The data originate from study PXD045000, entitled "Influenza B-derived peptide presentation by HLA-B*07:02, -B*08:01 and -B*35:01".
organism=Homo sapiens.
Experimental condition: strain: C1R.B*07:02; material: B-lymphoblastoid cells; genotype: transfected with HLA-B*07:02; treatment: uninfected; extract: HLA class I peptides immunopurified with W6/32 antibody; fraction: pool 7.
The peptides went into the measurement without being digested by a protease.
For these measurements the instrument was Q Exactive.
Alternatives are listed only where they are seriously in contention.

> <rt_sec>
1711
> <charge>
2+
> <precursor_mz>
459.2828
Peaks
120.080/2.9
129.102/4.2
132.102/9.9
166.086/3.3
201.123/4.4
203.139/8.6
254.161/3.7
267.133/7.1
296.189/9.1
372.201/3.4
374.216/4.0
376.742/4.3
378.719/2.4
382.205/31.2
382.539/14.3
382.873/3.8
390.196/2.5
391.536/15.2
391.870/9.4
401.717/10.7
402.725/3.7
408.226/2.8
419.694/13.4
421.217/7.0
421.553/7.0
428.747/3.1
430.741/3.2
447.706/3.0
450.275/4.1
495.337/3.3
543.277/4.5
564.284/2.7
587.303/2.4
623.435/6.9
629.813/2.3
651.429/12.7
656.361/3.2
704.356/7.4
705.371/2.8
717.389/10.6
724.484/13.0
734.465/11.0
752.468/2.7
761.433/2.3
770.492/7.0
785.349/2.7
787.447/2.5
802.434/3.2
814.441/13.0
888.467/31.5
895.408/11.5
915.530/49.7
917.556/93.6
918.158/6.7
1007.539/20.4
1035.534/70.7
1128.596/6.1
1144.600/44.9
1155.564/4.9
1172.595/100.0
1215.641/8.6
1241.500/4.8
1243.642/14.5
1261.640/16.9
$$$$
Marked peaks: 166.086 (y1), 267.133 (y2), 254.161 (b2), 495.337 (b4), 651.429 (b6), 752.468 (b7), 376.742 (b7^2), 734.465 (b7-H2O), 623.435 (a6), 724.484 (a7), 450.275 (prec-H2O^2), 917.556 (prec), 120.080 (immonium F)
Candidate peptides:
- RPLKGVTF | 0.90
Mods: none | Molecular formula: C43H72N12O10 | Calculated mass: 916.5494 Da | Precursor error: +1.8 ppm | Intensity explained: 21% | Bonds covered: 4 of 7 | From protein: Uncharacterized protein C2orf74 (C2orf74, A8MZ97) | Species: Homo sapiens | Measured neutral mass: 916.551 Da